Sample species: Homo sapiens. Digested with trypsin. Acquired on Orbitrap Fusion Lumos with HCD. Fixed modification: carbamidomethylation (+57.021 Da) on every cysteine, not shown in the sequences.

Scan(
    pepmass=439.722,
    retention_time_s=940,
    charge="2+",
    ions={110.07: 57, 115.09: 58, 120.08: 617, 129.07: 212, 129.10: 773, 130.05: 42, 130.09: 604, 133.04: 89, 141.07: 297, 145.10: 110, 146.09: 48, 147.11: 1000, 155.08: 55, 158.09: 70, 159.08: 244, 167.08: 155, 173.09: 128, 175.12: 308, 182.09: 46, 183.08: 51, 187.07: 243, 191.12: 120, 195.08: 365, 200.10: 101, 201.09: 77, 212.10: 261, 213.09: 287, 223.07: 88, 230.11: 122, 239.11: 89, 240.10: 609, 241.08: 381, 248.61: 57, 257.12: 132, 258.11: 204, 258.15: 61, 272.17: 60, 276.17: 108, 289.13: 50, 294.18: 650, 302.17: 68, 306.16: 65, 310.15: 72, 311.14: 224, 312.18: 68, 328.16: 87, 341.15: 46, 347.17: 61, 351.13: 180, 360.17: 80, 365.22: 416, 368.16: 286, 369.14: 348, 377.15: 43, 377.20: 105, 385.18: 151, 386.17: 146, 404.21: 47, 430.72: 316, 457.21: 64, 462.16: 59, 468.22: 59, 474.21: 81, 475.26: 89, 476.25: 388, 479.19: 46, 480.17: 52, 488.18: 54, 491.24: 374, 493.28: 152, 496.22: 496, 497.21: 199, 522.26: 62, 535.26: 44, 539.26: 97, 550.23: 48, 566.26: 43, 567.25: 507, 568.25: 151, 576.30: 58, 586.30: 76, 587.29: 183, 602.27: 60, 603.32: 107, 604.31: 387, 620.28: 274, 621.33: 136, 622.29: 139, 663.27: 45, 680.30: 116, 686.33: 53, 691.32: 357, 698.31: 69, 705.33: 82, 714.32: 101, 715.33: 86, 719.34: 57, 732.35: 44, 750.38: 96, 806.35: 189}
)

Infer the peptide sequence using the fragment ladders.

Precursor m/z 439.722 at 2+ works out to 877.429 Da neutral mass.

y series, C-terminal residue first, counted from water plus a proton (19.018):
y1 147.11: +128.09 = K
y2 294.18: +147.07 = F
y3 365.22: +71.04 = A
y4 493.28: +128.06 = Q
y5 621.33: +128.05 = Q
y6 750.38: +129.05 = E
Step from the final y ion to the whole peptide (MH+): 128.06 = Q

Stepping through the b ions from the N-terminus, beginning from a proton (1.007):
b2 258.11: +257.10 = a gap that could be A + W, or C(+57.02) + P, or E + Q
b3 386.17: +128.06 = Q

Match = QEQQAFK, mass (calc.) = 877.429 Da.

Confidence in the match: firm
Marked peaks:
y1: 147.11
y1-H2O: 129.10
y2: 294.18
Imm-F: 120.08
b2-H2O: 240.10
y1-NH3: 130.09
b5-H2O: 567.25
b4-H2O: 496.22
y3: 365.22
y4-NH3: 476.25
y5-NH3: 604.31
b2-NH3: 241.08
b3-NH3: 369.14
parent-H2O^2+: 430.72
b3-H2O: 368.16
b2: 258.11
y4: 493.28
b3: 386.17
y5: 621.33
internal-QQ: 257.12
a2: 230.11
y2-H2O: 276.17
b6-H2O: 714.32
internal-QA: 200.10
y6: 750.38
y4-H2O: 475.26
internal-QQA: 328.16
internal-QAF: 347.17